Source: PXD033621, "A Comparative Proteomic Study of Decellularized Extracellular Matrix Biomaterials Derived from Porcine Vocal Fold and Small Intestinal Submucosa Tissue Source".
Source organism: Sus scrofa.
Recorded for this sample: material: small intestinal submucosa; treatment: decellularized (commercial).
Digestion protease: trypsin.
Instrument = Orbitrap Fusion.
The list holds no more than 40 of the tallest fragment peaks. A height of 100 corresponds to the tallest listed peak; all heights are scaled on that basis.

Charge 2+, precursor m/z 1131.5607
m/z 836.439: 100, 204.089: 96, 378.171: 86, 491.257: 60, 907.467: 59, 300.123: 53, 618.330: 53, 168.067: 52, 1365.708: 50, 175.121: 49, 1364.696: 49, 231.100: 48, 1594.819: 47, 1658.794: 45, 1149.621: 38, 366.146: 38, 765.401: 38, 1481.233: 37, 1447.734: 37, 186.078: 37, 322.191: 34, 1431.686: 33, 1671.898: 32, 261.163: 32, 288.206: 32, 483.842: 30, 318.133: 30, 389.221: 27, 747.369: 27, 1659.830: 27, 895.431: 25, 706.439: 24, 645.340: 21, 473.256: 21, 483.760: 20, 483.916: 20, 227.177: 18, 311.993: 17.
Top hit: TEFLIFM[+15.9949]NTELAAFTQNQK, probability 99%
Modifications: oxidation on M7
Calculated mass: 2261.1038 Da
Intensity explained: 50%
Cleavages seen: 11 of 18
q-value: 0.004
Protein: Protein S100-A11 (S100A11, P31950)
Protein positions: 35-53
Protein's organism: Sus scrofa
Observed mass: 2261.107 Da
Stretches of unproven order: T1-E2, F6-M7, N8-T9, E10-L11, T15-Q16, N17-K19
Peaks accounted for: y3 (389.221), y5 (618.330), y6 (765.401), y7 (836.439), y8 (907.467), y10 (1149.621), y12 (1364.696), y14 (1658.794), b2 (231.100), b3 (378.171), b4 (491.257), y13-CH4SO (1447.734), y13-H2O++ (747.369), y14-CH4SO (1594.819), y12 isotope (1365.708)